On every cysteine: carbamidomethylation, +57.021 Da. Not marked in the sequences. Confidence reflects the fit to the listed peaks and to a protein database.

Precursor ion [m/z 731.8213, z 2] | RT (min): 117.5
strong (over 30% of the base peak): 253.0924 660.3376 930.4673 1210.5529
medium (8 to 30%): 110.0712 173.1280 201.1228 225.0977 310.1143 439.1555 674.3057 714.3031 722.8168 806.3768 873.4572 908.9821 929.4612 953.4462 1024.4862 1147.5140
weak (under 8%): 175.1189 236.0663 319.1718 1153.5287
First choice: DHGEAFNMLESGR (0.99)
Theoretical neutral mass: 1461.6307 Da; Mass error: -1.8 ppm; Backbone bonds with an ion: 8 of 12; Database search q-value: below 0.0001; Source protein: Glutamate / aspartate ABC transporter-periplasmic binding protein (gltI, Q88NY2); Observed mass: 1461.628 Da
Peak labels: 110.0712 -> immonium H, 175.1189 -> y1, 225.0977 -> a2, 253.0924 -> b2, 310.1143 -> b3, 319.1718 -> y3, 439.1555 -> b4, 674.3057 -> y12²⁺, 722.8168 -> parent-H2O²⁺, 806.3768 -> y7, 953.4462 -> y8, 1024.4862 -> y9, 1153.5287 -> y10, 1210.5529 -> y11

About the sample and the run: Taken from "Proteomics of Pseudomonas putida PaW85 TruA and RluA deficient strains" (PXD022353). Taxonomy: Pseudomonas putida KT2440. Sample details: strain: PaW85 (KT2440 isogenic); material: whole cells; genotype: rluA deletion; medium: M9 glucose + casamino acids; time: mid-log phase. Enzyme used for proteolysis: trypsin. Acquisition instrument: LTQ Orbitrap XL.